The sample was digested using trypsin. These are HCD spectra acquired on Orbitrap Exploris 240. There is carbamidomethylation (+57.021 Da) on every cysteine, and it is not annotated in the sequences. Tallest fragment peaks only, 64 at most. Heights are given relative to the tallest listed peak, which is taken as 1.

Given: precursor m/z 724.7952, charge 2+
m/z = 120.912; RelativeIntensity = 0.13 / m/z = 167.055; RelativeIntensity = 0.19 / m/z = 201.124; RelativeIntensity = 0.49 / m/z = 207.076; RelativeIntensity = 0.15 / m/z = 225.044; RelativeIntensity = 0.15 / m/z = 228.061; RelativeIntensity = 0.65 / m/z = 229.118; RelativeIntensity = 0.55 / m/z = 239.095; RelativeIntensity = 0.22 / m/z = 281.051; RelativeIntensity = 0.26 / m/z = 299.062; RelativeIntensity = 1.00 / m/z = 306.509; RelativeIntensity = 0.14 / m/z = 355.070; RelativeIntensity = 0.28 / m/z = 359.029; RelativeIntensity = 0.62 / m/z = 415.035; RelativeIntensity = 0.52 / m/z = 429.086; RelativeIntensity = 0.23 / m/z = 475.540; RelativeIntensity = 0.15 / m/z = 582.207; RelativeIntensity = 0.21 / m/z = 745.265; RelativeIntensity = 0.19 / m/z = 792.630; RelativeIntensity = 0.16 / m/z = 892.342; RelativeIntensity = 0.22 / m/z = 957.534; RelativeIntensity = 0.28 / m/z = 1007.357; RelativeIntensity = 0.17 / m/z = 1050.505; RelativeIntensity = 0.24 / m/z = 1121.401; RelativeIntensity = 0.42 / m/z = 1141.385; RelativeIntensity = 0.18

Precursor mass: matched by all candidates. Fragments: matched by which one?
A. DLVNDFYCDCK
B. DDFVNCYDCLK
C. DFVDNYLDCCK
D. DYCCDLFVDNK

Which one? A, DLVNDFYCDCK. b and y ions matched: 6 for A, 0 for B, 1 for C and 0 for D.

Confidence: firm, 99%
Ions assigned:
201.124: a(2)
229.118: b(2)
582.207: y(4)
745.265: y(5)
892.342: y(6)
1007.357: y(7)
1121.401: y(8)